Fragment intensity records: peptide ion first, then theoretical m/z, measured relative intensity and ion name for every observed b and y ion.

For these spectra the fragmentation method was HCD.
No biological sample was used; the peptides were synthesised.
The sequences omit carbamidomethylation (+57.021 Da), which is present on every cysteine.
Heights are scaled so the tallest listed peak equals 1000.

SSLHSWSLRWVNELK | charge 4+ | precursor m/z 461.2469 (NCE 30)
147.113 : 858 y1
175.071 : 179 b2
260.197 : 594 y2
425.214 : 54 b4
503.282 : 158 y4
518.944 : 896 y12^3
527.775 : 47 b9^2
529.311 : 141 y8^2
556.639 : 180 y13^3
572.827 : 533 y9^2
585.649 : 385 y14^3
665.867 : 291 y10^2
709.383 : 1000 y11^2
777.912 : 323 y12^2

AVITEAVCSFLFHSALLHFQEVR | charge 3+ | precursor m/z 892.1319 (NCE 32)
171.113 : 863 b2
274.187 : 295 y2
284.197 : 374 b3
514.287 : 218 b5
668.860 : 481 y11^2
678.357 : 366 y5
815.416 : 465 y6
915.986 : 312 y15^2
928.500 : 201 y7
996.001 : 1000 y16^2
1041.584 : 243 y8
1045.536 : 853 y17^2
1081.054 : 627 y18^2
1112.621 : 265 y9
1145.576 : 391 y19^2
1196.099 : 970 y20^2
1199.653 : 606 y10
1252.641 : 358 y21^2
1336.712 : 421 y11
1483.781 : 277 y12

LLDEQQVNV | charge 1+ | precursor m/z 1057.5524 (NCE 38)
227.175 : 649 b2
232.129 : 123 y2
342.202 : 1000 b3
471.245 : 289 b4
599.304 : 192 b5
727.362 : 108 b6

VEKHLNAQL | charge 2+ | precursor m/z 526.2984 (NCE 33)
132.102 : 691 y1
229.118 : 892 b2
260.160 : 402 y2
304.182 : 73 b5^2
331.198 : 144 y3
357.213 : 93 b3
361.203 : 295 b6^2
396.722 : 892 b7^2
412.243 : 82 y7^2
445.241 : 72 y4
460.751 : 754 b8^2
476.764 : 111 y8^2
494.272 : 319 b4
607.356 : 850 b5
695.383 : 292 y6
721.399 : 766 b6
792.436 : 1000 b7
823.478 : 598 y7
920.495 : 454 b8
952.521 : 346 y8

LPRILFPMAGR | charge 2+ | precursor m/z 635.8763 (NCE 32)
175.119 : 857 y1
211.144 : 114 b2
232.140 : 116 y2
367.245 : 419 b3
419.271 : 265 b7^2
530.808 : 878 y9^2
531.271 : 543 y5
579.334 : 550 y10^2
593.413 : 230 b5
678.339 : 596 y6
740.482 : 784 b6
791.423 : 512 y7
904.507 : 1000 y8
968.575 : 415 b8
1039.612 : 208 b9
1096.634 : 329 b10

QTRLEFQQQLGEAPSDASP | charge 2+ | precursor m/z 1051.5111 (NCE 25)
116.071 : 67 y1
203.103 : 145 y2
499.299 : 81 b4
573.251 : 583 y6
636.838 : 73 b10^2
644.289 : 294 y7
729.870 : 64 b12^2
765.389 : 197 b13^2
775.410 : 72 b6
830.353 : 72 y9
903.468 : 227 b7
914.945 : 86 b16^2
950.463 : 208 b17^2
987.482 : 141 y18^2
993.979 : 314 b18^2
1031.527 : 107 b8
1159.585 : 201 b9
1272.670 : 408 b10
1329.691 : 115 b11
1458.734 : 477 b12
1529.771 : 1000 b13
1713.855 : 79 b15

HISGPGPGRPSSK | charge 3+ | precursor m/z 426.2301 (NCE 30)
147.113 : 194 y1
234.145 : 66 y2
251.150 : 484 b2
364.706 : 272 y7^2
393.217 : 64 y8^2
395.204 : 387 b4
441.743 : 552 y9^2
470.254 : 286 y10^2
513.770 : 1000 y11^2
522.273 : 61 b11^2
549.278 : 169 b6
565.789 : 116 b12^2
570.312 : 285 y12^2
631.352 : 89 y6
728.405 : 305 y7
785.426 : 275 y8

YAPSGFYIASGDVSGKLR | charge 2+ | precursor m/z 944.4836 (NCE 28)
175.119 : 14 y1
235.108 : 13 b2
288.203 : 11 y2
623.282 : 45 b6
633.346 : 10 y12^2
659.420 : 55 y6
735.391 : 49 y14^2
774.447 : 12 y7
786.346 : 46 b7
827.433 : 1000 y16^2
831.468 : 68 y8
862.952 : 82 y17^2
899.430 : 53 b8
918.500 : 139 y9
970.467 : 30 b9
989.537 : 261 y10
1057.499 : 10 b10
1102.621 : 129 y11
1265.685 : 139 y12
1412.753 : 28 y13
1469.775 : 31 y14
1556.807 : 13 y15
1653.859 : 14 y16

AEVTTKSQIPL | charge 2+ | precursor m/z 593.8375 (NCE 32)
132.102 : 76 y1
201.087 : 209 b2
229.155 : 1000 y2
300.155 : 46 b3
401.203 : 27 b4
528.290 : 22 b10^2
558.319 : 43 y10^2
717.378 : 29 b7
845.436 : 120 b8
887.520 : 32 y8
958.520 : 157 b9